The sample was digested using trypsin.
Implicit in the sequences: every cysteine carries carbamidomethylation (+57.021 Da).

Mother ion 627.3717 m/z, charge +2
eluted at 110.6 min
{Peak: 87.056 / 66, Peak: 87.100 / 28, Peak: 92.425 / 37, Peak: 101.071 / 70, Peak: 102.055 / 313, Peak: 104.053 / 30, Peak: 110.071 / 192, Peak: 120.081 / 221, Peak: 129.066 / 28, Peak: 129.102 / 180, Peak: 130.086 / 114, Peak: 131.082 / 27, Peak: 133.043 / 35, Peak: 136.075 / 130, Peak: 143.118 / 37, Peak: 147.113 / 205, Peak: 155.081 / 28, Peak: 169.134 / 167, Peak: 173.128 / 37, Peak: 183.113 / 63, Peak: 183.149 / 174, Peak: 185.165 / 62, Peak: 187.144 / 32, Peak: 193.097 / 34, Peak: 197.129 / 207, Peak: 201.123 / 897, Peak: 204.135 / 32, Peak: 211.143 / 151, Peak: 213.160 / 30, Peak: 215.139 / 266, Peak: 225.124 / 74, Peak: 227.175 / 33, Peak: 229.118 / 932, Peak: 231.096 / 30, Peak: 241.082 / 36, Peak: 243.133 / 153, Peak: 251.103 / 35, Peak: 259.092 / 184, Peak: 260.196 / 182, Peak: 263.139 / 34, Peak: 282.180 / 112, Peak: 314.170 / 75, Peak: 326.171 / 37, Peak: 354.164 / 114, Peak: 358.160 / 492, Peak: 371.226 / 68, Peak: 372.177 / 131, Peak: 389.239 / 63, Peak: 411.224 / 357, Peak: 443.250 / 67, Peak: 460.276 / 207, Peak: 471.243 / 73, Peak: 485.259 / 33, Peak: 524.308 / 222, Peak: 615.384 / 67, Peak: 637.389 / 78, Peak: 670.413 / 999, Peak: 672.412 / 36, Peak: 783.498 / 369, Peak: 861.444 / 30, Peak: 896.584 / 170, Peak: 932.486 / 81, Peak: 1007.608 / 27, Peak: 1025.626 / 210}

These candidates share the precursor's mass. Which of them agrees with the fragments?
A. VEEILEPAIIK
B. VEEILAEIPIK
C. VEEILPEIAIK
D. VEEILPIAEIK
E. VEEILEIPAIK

It is D, VEEILPIAEIK.

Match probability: 99%
Assignments: 102.055 -> E immonium; 129.102 -> y1-H2O+; 130.086 -> y1-NH3+; 147.113 -> y1+; 183.149 -> int(LP-CO); 201.123 -> a2+; 211.143 -> int(LP); 215.139 -> int(EI-CO); 225.124 -> int(EI-H2O); 227.175 -> int(IL); 229.118 -> b2+; 231.096 -> int(EE-CO); 241.082 -> int(EE-H2O); 243.133 -> int(EI); 259.092 -> int(EE); 260.196 -> y2+; 282.180 -> int(PIA); 314.170 -> int(IAE); 354.164 -> int(EEI-H2O); 358.160 -> b3+; 371.226 -> y3-H2O+; 372.177 -> int(EEI); 389.239 -> y3+; 411.224 -> int(PIAE); 443.250 -> y4-NH3+; 460.276 -> y4+; 471.243 -> b4+; 485.259 -> int(EEIL); 524.308 -> int(PIAEI); 670.413 -> y6+; 783.498 -> y7+; 896.584 -> y8+; 1007.608 -> y9-H2O+; 1025.626 -> y9+